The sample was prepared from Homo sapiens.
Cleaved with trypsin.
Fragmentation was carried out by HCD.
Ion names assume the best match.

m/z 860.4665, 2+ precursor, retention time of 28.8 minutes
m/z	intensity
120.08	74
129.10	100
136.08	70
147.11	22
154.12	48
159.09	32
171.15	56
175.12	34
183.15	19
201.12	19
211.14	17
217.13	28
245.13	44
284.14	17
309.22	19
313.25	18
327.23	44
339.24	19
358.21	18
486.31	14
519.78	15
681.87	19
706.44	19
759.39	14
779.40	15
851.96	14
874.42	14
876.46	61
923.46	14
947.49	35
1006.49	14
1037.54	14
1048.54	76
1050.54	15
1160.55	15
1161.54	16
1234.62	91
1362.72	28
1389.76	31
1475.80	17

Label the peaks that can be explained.
Imm-F at 120.08, Imm-Y at 136.08, Imm-W at 159.09, y1 at 175.12, internal PI-CO at 183.15, internal PI at 211.14, a2 at 217.13, b2 at 245.13, internal PIK at 339.24, b3 at 358.21, b4 at 486.31, y12++ at 681.87, y7 at 779.40, y8 at 876.46, y9 at 947.49, y10 at 1048.54, y11 at 1234.62, y12 at 1362.72, y13 at 1475.80

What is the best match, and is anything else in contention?
FPIKWTAPEAALYGR - 0.99

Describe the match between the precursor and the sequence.
The m/z calculates to 860.4645, so the error is +2.3 ppm.